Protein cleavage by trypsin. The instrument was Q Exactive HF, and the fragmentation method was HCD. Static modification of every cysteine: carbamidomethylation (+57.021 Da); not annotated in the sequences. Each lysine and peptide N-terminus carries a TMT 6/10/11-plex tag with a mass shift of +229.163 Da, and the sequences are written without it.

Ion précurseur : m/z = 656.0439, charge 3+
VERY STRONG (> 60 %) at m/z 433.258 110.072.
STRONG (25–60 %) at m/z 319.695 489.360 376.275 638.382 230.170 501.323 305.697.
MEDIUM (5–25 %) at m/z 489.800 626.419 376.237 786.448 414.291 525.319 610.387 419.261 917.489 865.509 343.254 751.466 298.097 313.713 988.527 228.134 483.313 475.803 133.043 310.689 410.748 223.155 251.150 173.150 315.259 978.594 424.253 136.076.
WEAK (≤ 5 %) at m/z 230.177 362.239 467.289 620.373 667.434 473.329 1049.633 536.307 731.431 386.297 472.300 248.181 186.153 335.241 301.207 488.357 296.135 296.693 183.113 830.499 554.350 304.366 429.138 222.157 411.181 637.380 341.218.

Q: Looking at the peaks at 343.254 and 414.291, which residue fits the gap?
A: Here the gap is 71.037, a match for alanine (A) with its residue mass of 71.037.

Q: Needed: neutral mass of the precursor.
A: 1965.110 Da, where the mass equals 3 times (m/z − 1.00728).

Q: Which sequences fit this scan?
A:
1. LASHLNLAMCHLK	99%

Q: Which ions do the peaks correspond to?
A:
imm(H)	110.072
imm(C(cam))	133.043
HL-CO internal	223.155
LN internal	228.134
tag ion	230.170
HL internal	251.150
ASH internal	296.135
CH internal	298.097
b4-H2O^2	310.689
y3^2	313.713
a1	315.259
b4^2	319.695
LNL internal	341.218
b1	343.254
b5^2	376.237
y1	376.275
a2	386.297
CHL internal	411.181
b2	414.291
b6-H2O^2	424.253
MCH internal	429.138
b6^2	433.258
a3	473.329
b3-H2O	483.313
y2	489.360
b7^2	489.800
b3	501.323
b8^2	525.319
a4	610.387
b4-H2O	620.373
y3	626.419
b4	638.382
b5	751.466
y4	786.448
b6	865.509
y5	917.489
b7	978.594
y6	988.527
b8	1049.633

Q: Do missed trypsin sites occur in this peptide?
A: The peptide contains none.